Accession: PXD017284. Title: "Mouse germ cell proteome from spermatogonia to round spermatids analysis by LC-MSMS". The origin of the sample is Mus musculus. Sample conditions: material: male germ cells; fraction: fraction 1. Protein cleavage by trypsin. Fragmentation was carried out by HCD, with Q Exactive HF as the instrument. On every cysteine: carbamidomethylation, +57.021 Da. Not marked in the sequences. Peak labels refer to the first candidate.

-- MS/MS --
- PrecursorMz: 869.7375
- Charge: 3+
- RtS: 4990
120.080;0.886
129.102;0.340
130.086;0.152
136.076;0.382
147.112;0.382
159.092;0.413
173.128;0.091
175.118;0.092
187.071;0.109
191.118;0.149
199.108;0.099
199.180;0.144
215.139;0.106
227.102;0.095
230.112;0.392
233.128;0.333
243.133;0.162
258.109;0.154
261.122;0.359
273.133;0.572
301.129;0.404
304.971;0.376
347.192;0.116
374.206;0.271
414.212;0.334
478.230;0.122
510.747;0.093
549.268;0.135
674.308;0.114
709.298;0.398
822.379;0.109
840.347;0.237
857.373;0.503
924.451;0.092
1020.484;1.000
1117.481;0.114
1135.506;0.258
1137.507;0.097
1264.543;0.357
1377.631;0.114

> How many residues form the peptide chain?
Its length is 22 residues.

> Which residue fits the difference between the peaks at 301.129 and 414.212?
The residue matching the gap of 113.083 is leucine or isoleucine (L/I), residue mass 113.084.

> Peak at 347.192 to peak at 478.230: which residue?
Subtraction gives 131.038, which matches the residue mass of methionine (M) (131.040).

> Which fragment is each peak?
129.102 -> y1-H2O+, 130.086 -> y1-NH3+, 136.076 -> Y immonium, 147.112 -> y1+, 159.092 -> W immonium, 199.108 -> int(PT), 215.139 -> int(TL), 233.128 -> int(PY-CO), 243.133 -> int(IE), 261.122 -> int(PY), 273.133 -> a2+, 301.129 -> b2+, 347.192 -> y3+, 374.206 -> int(PYL), 414.212 -> b3+, 478.230 -> y4+, 510.747 -> y9++, 549.268 -> y5+, 709.298 -> y6+, 822.379 -> y7+, 840.347 -> b7-NH3+, 857.373 -> b7+, 1020.484 -> y9+, 1117.481 -> b9+, 1135.506 -> y10+, 1264.543 -> y11+, 1377.631 -> y12+

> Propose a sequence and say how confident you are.
- NWIEENAPYLLEDPTLCAMAEK: almost certain

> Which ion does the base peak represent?
The peak at m/z 1020.484 is the ion y9+, which here means the last 9 residues (PTLCAMAEK), charge 1+.

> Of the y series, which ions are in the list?
y1, y3, y4, y5, y6, y7, y9, y10, y11 and y12.

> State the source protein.
Aldo-keto reductase family 1, member C-like (Akr1cl, Q3UXL1), residues 225 to 246.